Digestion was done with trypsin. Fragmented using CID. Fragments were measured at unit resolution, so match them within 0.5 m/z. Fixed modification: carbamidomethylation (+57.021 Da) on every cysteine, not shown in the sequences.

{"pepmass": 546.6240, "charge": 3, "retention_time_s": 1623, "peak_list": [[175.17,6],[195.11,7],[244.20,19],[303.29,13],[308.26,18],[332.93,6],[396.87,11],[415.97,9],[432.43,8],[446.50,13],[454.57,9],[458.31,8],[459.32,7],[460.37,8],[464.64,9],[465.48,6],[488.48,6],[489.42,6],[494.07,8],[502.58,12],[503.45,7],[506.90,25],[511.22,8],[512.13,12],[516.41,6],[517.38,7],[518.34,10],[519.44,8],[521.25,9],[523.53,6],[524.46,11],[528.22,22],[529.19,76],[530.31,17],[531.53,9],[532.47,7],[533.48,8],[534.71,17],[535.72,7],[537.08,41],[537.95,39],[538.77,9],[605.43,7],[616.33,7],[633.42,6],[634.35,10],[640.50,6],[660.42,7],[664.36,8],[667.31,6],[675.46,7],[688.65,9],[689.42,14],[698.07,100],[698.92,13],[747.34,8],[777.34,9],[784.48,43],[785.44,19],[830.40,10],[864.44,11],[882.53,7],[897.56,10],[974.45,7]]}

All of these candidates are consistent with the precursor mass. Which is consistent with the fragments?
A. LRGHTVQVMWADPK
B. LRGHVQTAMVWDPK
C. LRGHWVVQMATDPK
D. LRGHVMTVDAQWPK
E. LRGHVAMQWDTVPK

A, LRGHTVQVMWADPK. Matched b and y ions per candidate: 14 for A, 7 for B, 7 for C, 4 for D and 6 for E.

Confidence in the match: confident
Assigned peaks: b12²⁺ (698.07), y9²⁺ (537.08), y2 (244.20), b8²⁺ (446.50), b9²⁺ (512.13), b7²⁺ (396.87), y6 (747.34), b6 (664.36), y8 (974.45), y5 (616.33), b6²⁺ (332.93), b11²⁺ (640.50)